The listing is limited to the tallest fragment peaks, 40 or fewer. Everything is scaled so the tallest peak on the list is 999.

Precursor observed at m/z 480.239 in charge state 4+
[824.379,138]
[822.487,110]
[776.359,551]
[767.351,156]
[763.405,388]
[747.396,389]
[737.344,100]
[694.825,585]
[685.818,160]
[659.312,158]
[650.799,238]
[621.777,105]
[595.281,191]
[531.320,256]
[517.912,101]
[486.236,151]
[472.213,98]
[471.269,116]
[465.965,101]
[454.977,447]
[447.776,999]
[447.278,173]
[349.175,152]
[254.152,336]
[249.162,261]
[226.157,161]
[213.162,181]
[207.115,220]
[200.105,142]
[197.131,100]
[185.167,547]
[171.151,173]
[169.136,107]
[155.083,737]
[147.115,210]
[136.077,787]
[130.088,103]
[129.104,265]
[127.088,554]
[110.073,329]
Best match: GPVIYAQLDHSGGHHSDK
Confidence: 0.99
Mods: none
Molecular formula: C83H124N26O27
Calculated mass: 1916.9129 Da
Intensity explained: 66%
Cleavages seen: 11 of 17
Source protein: Myelin protein zero-like protein 1 (MPZL1, O95297)
Species: Homo sapiens
What each peak is:
y1	147.12
y3	349.18
y4	486.24
y7	737.34
y8	824.38
y11²⁺	595.28
y12²⁺	659.31
y13²⁺	694.83
y14²⁺	776.36
y14³⁺	517.91
b2	155.08
b3	254.15
y1-H2O	129.10
y1-NH3	130.09
y9-H2O²⁺	472.21
y12-NH3²⁺	650.80
y13-H2O²⁺	685.82
y14-H2O²⁺	767.35
a2	127.09
a3	226.16
internal PV-CO	169.14
internal VI-CO	185.17
internal PV	197.13
internal AQ	200.11
internal VI	213.16
immonium H	110.07
immonium Y	136.08

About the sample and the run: The origin of the sample is Homo sapiens. Note that fragmentation was by HCD.